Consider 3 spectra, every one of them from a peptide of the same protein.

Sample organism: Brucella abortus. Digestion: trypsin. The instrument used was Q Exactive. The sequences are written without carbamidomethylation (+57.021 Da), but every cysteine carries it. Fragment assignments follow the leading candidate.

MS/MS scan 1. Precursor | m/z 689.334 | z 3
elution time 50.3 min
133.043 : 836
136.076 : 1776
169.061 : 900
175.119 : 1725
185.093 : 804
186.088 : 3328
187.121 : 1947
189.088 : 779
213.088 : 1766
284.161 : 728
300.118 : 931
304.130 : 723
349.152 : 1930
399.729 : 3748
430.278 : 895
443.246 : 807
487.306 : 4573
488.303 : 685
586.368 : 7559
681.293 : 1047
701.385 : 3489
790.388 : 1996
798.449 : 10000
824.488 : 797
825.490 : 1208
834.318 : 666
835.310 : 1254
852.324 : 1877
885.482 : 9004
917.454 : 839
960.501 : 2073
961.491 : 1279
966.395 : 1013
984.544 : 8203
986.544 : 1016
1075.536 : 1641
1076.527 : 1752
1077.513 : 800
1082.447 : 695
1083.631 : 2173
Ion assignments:
175.119 → y1
430.278 → y4
487.306 → y5
586.368 → y6
798.449 → y8
399.729 → y8^2
885.482 → y9
443.246 → y9^2
984.544 → y10
1083.631 → y11
186.088 → b2
349.152 → b3
852.324 → b8
1082.447 → b10
169.061 → b2-NH3
834.318 → b8-H2O
835.310 → b8-NH3
185.093 → internal-SP
213.088 → internal-PD
284.161 → internal-VSP
300.118 → internal-SPD
133.043 → imm. C(cam)
136.076 → imm. Y
Proposed sequence: ANYATGNCMVVSPDVGGVVR
Probability correct: 99%
Competing matches: none found

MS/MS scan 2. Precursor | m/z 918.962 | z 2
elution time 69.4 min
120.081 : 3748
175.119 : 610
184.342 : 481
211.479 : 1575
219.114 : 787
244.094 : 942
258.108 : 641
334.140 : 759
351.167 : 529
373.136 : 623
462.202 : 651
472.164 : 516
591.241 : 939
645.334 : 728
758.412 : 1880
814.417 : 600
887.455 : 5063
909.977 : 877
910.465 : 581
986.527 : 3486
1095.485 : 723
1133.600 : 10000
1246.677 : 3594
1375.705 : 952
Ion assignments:
175.119 → y1
645.334 → y5
758.412 → y6
887.455 → y7
986.527 → y8
1133.600 → y9
1246.677 → y10
1375.705 → y11
219.114 → b2
334.140 → b3
462.202 → b4
591.241 → b5
244.094 → internal-DQ
258.108 → internal-QE
373.136 → internal-DQE
120.081 → imm. F
Proposed sequence: FADQEIFVEIQENVR
Probability correct: 99%
Competing matches: none found

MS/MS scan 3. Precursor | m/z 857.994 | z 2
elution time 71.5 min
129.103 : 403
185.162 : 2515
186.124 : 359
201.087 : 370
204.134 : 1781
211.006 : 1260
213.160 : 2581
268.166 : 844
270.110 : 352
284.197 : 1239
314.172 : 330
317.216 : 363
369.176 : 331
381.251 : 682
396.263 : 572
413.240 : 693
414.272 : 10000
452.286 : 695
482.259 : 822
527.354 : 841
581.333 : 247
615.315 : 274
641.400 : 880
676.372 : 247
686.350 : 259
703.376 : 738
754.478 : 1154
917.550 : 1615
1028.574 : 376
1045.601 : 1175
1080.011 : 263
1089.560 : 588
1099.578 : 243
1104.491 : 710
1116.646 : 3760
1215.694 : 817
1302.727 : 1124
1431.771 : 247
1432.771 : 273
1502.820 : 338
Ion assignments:
204.134 → y2
317.216 → y3
414.272 → y4
527.354 → y5
641.400 → y6
754.478 → y7
917.550 → y8
1045.601 → y9
1116.646 → y10
1215.694 → y11
1302.727 → y12
1431.771 → y13
1502.820 → y14
213.160 → b2
284.197 → b3
413.240 → b4
129.103 → y1-H2O
186.124 → y2-H2O
396.263 → y4-H2O
1028.574 → y9-NH3
482.259 → b5-H2O
581.333 → b6-H2O
185.162 → a2
201.087 → internal-AE
268.166 → internal-PLG
314.172 → internal-LAE
381.251 → internal-IPLG
1432.771 → y13 M+1
Proposed sequence: VLAESVAQYLNIPLGK
Probability correct: 99%
Competing matches: none found

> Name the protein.
Ribose-phosphate pyrophosphokinase (prsA, Q57BY4).

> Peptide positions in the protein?
VLAESVAQYLNIPLGK (11-26), FADQEIFVEIQENVR (32-46), ANYATGNCMVVSPDVGGVVR (154-173).

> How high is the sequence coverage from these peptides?
51 of 310 residues, which is 16%.